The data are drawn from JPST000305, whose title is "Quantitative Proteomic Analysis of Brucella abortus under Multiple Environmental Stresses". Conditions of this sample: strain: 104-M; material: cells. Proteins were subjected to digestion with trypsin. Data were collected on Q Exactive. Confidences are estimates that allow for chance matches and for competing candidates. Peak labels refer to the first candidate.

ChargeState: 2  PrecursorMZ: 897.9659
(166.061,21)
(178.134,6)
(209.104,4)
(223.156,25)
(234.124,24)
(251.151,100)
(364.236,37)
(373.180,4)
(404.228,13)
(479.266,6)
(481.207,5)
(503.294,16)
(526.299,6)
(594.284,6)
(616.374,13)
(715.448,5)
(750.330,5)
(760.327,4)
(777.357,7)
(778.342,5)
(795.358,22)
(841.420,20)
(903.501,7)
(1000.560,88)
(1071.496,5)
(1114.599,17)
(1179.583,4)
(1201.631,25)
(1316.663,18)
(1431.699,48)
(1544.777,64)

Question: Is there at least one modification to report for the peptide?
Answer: No, none to report.

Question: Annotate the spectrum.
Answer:
251.151  b2+
1000.560  y9+
1544.777  y14+
1431.699  y13+
364.236  b3+
223.156  a2+
1201.631  y11+
795.358  b7+
841.420  y15++
1316.663  y12+
1114.599  y10+
503.294  y4+
616.374  y5+
404.228  y3+
777.357  b7-H2O+
903.501  y8+
479.266  b4+
594.284  b5+
778.342  b7-NH3+
715.448  y6+
481.207  HLDD internal

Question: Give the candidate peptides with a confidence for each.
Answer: {"LHLDDSNPGMVIVQTR": 0.99}

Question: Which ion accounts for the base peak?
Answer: m/z 251.151 is b2+: the first 2 residues (LH), charge 1+.